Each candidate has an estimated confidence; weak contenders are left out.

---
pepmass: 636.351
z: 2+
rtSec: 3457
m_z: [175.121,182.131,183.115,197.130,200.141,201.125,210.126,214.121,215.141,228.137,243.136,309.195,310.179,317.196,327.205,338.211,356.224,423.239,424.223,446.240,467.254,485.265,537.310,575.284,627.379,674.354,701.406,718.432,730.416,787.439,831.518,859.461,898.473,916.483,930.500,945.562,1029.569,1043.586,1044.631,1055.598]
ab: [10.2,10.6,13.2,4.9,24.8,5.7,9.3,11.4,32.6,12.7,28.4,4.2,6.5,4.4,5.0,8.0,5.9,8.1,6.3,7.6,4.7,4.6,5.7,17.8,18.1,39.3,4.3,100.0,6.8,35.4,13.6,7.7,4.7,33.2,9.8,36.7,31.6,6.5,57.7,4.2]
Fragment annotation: 175.121 = y1 +R | 317.196 = y3 +AA | 446.240 = y4 +E | 575.284 = y5 +E | 674.354 = y6 +V | 787.439 = y7 +I | 916.483 = y8 +E | 1029.569 = y9 +L | 243.136 = b2 +EI | 356.224 = b3 +L | 485.265 = b4 +E | 898.473 = y8-H2O | 338.211 = b3-H2O | 467.254 = b4-H2O | 215.141 = a2
Proposed peptides:
- EILEIVEEAAR, confident
Monoisotopic mass: 1270.6769 Da; Explained intensity: 41%; Bond coverage: 8 of 10
Likely also present: QVVNIPSFIVR (2+), giving 228.137 = b2 | 327.205 = b3 | 718.432 = y6 | 831.518 = y7 | 945.562 = y8 | 1044.631 = y9

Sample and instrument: Proteolytic enzyme: trypsin. Acquisition: HCD on Orbitrap Fusion Lumos.